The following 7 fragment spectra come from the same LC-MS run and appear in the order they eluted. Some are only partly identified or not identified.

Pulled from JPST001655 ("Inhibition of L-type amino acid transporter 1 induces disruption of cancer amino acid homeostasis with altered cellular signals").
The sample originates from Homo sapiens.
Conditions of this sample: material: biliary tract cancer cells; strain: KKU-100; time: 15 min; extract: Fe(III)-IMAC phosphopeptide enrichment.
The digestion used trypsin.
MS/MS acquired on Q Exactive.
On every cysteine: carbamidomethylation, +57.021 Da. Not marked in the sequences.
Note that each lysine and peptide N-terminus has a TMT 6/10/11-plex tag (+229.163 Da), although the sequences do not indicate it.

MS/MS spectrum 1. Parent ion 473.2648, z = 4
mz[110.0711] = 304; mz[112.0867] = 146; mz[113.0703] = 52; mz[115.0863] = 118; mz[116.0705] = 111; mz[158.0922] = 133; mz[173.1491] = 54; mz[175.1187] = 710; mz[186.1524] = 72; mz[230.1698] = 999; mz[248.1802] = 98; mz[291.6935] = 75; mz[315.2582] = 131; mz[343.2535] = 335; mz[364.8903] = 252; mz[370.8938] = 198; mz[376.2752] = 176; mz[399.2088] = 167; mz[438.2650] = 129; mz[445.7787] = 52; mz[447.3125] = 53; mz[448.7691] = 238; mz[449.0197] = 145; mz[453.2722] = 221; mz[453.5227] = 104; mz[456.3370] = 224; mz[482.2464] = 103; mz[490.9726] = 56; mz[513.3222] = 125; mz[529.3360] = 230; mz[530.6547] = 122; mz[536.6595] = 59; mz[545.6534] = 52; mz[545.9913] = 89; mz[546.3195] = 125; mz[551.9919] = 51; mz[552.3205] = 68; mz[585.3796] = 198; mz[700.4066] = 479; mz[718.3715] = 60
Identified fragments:
y1 +R: 175.1187
y3 +SH: 399.2088
b1 +L: 343.2535
b2 +I: 456.3370
b3 +E: 585.3796
b4 +D: 700.4066
b5(2+) +K: 529.3360
y1-17: 158.0922
y4-98: 482.2464
a1: 315.2582
precursor-98(4+): 448.7691
Imm-H: 110.0711
Imm-R-17: 112.0867
intact tag: 230.1698
precursor-98(4+)+i: 449.0197
Proposed sequence: LIEDKPRT(+79.97)SHR
Match confidence: 80%
Other possibilities: LIEDKPRTS(+79.97)HR (15%)
These differ only in where the modification sits.
Observed mass: 1889.030 Da

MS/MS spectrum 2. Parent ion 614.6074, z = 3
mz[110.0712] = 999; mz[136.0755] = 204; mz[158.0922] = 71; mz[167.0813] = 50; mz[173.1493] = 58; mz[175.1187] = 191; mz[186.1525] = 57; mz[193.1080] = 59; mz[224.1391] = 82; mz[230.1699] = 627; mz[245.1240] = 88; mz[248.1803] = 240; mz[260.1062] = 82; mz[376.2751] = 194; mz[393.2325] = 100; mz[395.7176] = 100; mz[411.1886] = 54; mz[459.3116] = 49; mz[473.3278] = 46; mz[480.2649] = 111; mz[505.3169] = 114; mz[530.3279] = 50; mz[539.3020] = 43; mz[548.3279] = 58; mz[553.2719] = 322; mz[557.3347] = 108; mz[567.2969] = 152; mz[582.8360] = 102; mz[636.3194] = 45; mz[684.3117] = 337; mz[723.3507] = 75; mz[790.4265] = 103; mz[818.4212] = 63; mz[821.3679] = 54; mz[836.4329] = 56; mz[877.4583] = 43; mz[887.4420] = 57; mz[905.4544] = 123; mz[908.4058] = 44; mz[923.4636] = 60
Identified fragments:
y1 +R: 175.1187
y5: 553.2719
y6 +M: 684.3117
y7 +H: 821.3679
y7(2+): 411.1886
y8 +S: 908.4058
b1 +Y: 393.2325
b2 +S: 480.2649
b3 +S: 567.2969
y1-17: 158.0922
y2-17: 245.1240
b4-98: 636.3194
b5-98: 723.3507
b6-98: 836.4329
b7-98: 923.4636
a3: 539.3020
internal MGA: 260.1062
Imm-H: 110.0712
Imm-Y: 136.0755
intact tag: 230.1699
Proposed sequence: YSSS(+79.97)SLSHMGAYSR
Match confidence: 50%
Other possibilities: YSSSS(+79.97)LSHMGAYSR (45%)
These differ only in where the modification sits.
Observed mass: 1840.800 Da

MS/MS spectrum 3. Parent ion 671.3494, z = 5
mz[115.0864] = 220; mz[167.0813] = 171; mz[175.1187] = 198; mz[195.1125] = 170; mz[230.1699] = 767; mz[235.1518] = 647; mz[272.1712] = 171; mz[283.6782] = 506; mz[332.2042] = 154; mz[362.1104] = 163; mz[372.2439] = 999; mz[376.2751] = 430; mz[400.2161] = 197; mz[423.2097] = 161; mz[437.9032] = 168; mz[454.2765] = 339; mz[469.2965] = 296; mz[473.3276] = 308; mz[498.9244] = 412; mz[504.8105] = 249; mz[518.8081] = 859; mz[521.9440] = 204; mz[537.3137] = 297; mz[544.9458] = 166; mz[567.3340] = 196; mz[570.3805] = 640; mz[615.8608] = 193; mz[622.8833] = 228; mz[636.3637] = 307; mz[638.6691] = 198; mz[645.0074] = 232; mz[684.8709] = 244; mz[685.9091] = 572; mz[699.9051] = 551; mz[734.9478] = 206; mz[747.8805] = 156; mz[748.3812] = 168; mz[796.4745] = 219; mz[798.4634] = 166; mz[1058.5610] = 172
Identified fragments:
y1 +K: 376.2751
y2 +P: 473.3276
y3 +P: 570.3805
y5 +PE: 796.4745
y9(2+): 734.9478
b6-98(2+): 400.2161
intact tag: 230.1699
Proposed sequence: RAASS(+79.97)DQLRDNS(+79.97)PPPAFKPEPPK
Match confidence: 55%
Other possibilities: RAAS(+79.97)SDQLRDNS(+79.97)PPPAFKPEPPK (30%)
These differ only in where the modification sits.
Observed mass: 3351.711 Da

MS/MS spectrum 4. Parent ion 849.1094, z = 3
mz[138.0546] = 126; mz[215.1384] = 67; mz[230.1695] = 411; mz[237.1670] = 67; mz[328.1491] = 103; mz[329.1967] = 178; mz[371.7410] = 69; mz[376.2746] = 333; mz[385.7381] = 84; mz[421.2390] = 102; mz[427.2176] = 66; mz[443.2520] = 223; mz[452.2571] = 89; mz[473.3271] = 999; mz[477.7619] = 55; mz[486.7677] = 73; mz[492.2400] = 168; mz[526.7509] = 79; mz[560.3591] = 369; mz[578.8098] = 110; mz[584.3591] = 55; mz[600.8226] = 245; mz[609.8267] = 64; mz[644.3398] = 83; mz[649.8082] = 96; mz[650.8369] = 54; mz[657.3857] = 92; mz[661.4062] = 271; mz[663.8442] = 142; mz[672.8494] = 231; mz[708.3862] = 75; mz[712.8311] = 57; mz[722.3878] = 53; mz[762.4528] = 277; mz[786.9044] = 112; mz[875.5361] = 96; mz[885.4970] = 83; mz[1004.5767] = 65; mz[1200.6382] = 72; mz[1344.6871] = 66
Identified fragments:
y1 +K: 376.2746
y2 +P: 473.3271
y2(2+): 237.1670
y3 +S: 560.3591
y4 +T: 661.4062
y5 +T: 762.4528
y6 +L: 875.5361
y7 +E: 1004.5767
b6(2+): 492.2400
b9(2+) +SID: 649.8082
b4-98: 657.3857
b4-98(2+): 329.1967
b5-98(2+): 385.7381
b6-98: 885.4970
b6-98(2+): 443.2520
b7-98(2+): 486.7677
b7-18(2+): 526.7509
b9-98: 1200.6382
b9-98(2+): 600.8226
b10-98(2+): 644.3398
b11-98: 1344.6871
b11-98(2+): 672.8494
b11-18(2+): 712.8311
b12-98(2+): 722.3878
b13-98(2+): 786.9044
internal LT: 215.1384
intact tag: 230.1695
Proposed sequence: TRTS(+79.97)IDSIDSGVELTTSPK
Match confidence: 50%
Other possibilities: T(+79.97)RTSIDSIDSGVELTTSPK (30%); TRT(+79.97)SIDSIDSGVELTTSPK (15%)
These differ only in where the modification sits.
Observed mass: 2544.306 Da

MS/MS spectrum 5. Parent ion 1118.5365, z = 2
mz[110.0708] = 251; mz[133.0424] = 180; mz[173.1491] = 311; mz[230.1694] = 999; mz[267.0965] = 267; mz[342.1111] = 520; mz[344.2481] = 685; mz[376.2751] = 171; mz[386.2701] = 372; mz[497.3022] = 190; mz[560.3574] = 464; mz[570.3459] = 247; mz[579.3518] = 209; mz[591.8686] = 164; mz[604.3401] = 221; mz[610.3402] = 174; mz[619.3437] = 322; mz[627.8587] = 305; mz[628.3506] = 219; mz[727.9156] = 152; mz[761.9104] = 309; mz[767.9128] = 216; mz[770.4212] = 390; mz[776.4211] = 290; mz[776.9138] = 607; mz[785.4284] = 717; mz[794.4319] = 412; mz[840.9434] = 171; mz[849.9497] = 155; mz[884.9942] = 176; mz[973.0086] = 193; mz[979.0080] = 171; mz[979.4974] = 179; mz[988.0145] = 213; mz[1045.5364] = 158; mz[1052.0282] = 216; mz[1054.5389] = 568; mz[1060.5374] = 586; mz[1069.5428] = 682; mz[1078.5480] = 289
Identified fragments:
y2 +CY: 342.1111
b1 +R: 386.2701
b9(2+): 619.3437
b12(2+) +DLS: 776.9138
b3-17: 497.3022
b9-98(2+): 570.3459
b9-18(2+): 610.3402
b10-98(2+): 627.8587
b12-98(2+): 727.9156
b12-18(2+): 767.9128
b13-98(2+): 785.4284
b17-98(2+): 979.0080
precursor-98(2+): 1069.5428
Imm-C(cam): 133.0424
intact tag: 230.1694
Proposed sequence: RGALSS(+79.97)SLRDLSDAGVCY
Match confidence: 30%
Other possibilities: RGALSSS(+79.97)LRDLSDAGVCY (25%); RGALS(+79.97)SSLRDLSDAGVCY (25%); RGALSSSLRDLS(+79.97)DAGVCY (5%)
These differ only in where the modification sits.
Observed mass: 2235.058 Da

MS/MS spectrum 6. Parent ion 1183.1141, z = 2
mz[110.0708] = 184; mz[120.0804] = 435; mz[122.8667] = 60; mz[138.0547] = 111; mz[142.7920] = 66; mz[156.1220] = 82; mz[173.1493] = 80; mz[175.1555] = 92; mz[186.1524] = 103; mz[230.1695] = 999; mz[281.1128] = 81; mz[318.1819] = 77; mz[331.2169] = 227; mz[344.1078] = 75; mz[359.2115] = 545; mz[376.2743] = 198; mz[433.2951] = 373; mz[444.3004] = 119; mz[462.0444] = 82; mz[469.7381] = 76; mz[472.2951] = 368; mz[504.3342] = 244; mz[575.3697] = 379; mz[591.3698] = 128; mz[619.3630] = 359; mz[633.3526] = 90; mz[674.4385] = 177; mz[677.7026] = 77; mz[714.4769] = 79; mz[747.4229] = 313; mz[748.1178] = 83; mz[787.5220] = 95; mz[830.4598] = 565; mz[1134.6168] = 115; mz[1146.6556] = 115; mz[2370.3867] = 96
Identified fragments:
y1 +K: 376.2743
y2 +G: 433.2951
y3 +A: 504.3342
y4 +A: 575.3697
y5 +V: 674.4385
y6 +L: 787.5220
y9 +TEE: 1146.6556
b1 +E: 359.2115
b2 +L: 472.2951
b3 +F: 619.3630
b4 +Q: 747.4229
y10-18(2+): 633.3526
b5-98: 830.4598
a1: 331.2169
a2: 444.3004
a3: 591.3698
Imm-H: 110.0708
Imm-F: 120.0804
intact tag: 230.1695
Proposed sequence: ELFQT(+79.97)PGHTEELVAAGK
Match confidence: 90%
Other possibilities: ELFQTPGHT(+79.97)EELVAAGK (10%)
These differ only in where the modification sits.
Observed mass: 2364.214 Da

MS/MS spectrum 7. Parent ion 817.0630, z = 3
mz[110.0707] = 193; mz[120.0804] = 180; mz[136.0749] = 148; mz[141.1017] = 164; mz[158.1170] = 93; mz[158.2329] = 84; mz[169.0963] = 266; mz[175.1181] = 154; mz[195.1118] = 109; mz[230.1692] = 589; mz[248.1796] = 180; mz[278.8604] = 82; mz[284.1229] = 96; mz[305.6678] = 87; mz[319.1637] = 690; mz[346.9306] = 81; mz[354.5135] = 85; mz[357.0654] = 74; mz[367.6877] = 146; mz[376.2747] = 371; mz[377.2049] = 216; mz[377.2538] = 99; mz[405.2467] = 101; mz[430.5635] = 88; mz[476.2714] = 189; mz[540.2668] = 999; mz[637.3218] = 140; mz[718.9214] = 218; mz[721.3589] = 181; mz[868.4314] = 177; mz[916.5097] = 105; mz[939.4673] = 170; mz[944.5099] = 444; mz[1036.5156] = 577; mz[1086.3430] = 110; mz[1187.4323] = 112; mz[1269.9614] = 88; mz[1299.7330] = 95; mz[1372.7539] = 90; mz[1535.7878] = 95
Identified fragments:
y1 +R: 175.1181
b1 +M(+15.99): 377.2049
b2 +Y: 540.2668
b3 +P: 637.3218
b6 +PPL: 944.5099
y6-98: 721.3589
y7-98: 868.4314
y8-98: 939.4673
y9-98: 1036.5156
b2-64: 476.2714
a6: 916.5097
internal PA-28: 141.1017
internal PA: 169.0963
internal PP: 195.1118
internal PPPL: 405.2467
Imm-F: 120.0804
Imm-Y: 136.0749
intact tag: 230.1692
Proposed sequence: M(+15.99)YPPPLIEEPAFNVS(+79.97)YTR
Match confidence: 70%
Other possibilities: M(+15.99)YPPPLIEEPAFNVSYT(+79.97)R (30%)
These differ only in where the modification sits.
Observed mass: 2448.167 Da